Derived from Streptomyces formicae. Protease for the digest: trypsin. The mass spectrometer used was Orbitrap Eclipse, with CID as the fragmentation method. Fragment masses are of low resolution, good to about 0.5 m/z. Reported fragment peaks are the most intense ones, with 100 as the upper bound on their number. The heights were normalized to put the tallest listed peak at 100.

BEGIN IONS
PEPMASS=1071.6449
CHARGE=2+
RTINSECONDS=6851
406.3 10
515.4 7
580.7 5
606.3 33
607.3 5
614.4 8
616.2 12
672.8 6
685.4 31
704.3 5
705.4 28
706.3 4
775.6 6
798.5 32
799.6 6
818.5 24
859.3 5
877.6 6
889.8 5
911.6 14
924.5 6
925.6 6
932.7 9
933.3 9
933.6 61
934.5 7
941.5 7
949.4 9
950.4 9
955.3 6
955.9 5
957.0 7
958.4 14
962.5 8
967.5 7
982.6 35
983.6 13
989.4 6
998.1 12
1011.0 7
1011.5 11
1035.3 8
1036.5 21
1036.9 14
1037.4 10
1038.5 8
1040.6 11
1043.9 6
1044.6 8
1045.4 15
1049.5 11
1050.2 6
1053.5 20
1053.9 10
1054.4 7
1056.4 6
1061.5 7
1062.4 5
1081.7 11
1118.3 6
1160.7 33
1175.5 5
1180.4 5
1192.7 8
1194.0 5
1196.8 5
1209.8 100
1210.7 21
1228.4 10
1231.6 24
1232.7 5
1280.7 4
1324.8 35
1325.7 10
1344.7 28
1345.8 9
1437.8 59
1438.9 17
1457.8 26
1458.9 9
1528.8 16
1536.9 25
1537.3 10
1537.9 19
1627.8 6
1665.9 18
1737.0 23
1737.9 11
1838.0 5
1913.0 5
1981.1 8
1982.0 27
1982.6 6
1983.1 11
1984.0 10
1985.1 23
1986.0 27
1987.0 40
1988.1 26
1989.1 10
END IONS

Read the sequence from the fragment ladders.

The precursor at m/z 1071.6449 with charge 2+ has a neutral mass of 2141.275 Da.

y series (read from the C-terminus; start 19.018, water plus a proton):
y 515.4: +496.4 = a stretch that the mass alone does not identify
y 614.4: +99.0 = V
y 685.4: +71.0 = A
y 798.5: +113.1 = L/I
y 911.6: +113.1 = L/I
y 982.6: +71.0 = A
y 1081.7: +99.1 = V
y 1209.8: +128.1 = Q
y 1324.8: +115.0 = D
y 1437.8: +113.0 = L/I
y 1536.9: +99.1 = V
y 1665.9: +129.0 = E
y 1737.0: +71.1 = A
Gap between the last y ion and the whole peptide (MH+): 405.3 = T with the terminal +304.21

Reading the b ions from the N-terminus, with a proton (1.007) as the start:
b1 406.3: +405.3 = T with the terminal +304.21
b3 606.3: +200.0 = tentatively A + E, or L/I + S, or T + V, order unknown
b4 705.4: +99.1 = V
b5 818.5: +113.1 = L/I
b6 933.6: +115.1 = D
b7 1061.5: +127.9 = Q
b8 1160.7: +99.2 = V
b9 1231.6: +70.9 = A
b10 1344.7: +113.1 = L/I
b11 1457.8: +113.1 = L/I
b12 1528.8: +71.0 = A

So far the sequence reads [TMTpro]-TAEVLDQVALLAV[gap 496.4], with masses in place of the unread parts. Any L could be I.

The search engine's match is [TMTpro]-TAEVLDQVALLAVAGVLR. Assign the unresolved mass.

- AGVLR: calculated 496.312, observed 496.4
Total: 2141.274 Da calculated, 2141.275 Da from the precursor.

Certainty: confident
Identified fragments: y5 (515.4), y6 (614.4), y7 (685.4), y8 (798.5), y9 (911.6), y10 (982.6), y11 (1081.7), y12 (1209.8), y13 (1324.8), y14 (1437.8), y15 (1536.9), y16 (1665.9), y17 (1737.0), b1 (406.3), b3 (606.3), b4 (705.4), b5 (818.5), b6 (933.6), b7 (1061.5), b8 (1160.7), b9 (1231.6), b10 (1344.7), b11 (1457.8), b12 (1528.8), y12-17 (1192.7), b7-17 (1044.6), b16-17 (1838.0), b3 isotope (607.3), b4 isotope (706.3), y8 isotope (799.6), b6 isotope (934.5), y10 isotope (983.6), b7 isotope (1062.4), y12 isotope (1210.7), b9 isotope (1232.7), y13 isotope (1325.7), b10 isotope (1345.8), y14 isotope (1438.9), b11 isotope (1458.9), y17 isotope (1737.9)